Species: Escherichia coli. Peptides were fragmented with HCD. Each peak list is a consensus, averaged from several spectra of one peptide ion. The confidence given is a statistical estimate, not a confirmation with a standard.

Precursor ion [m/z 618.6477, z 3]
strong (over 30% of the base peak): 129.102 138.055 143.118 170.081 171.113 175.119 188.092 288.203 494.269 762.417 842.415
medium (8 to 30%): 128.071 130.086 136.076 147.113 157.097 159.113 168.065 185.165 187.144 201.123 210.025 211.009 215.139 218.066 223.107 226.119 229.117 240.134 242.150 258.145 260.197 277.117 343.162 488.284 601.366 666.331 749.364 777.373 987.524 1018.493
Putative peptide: GISVHRADC[+57.0215]EQLAELR
Certainty: 99%
Not ruled out: nothing close
Elemental formula: C76H128N26O26S; Bond coverage: 9 of 15; Protein match: GTP pyrophosphokinase (relA, P0AG20); Taxon: Escherichia coli
Annotation:
143.118 a2+
171.113 b2+
175.119 y1+
201.123 internal IS
240.134 b3-H2O+
242.150 internal QL
258.145 b3+
288.203 y2+
488.284 y4+
494.269 b5+
601.366 y5+
749.364 y12++
842.415 y14++
1018.493 y8+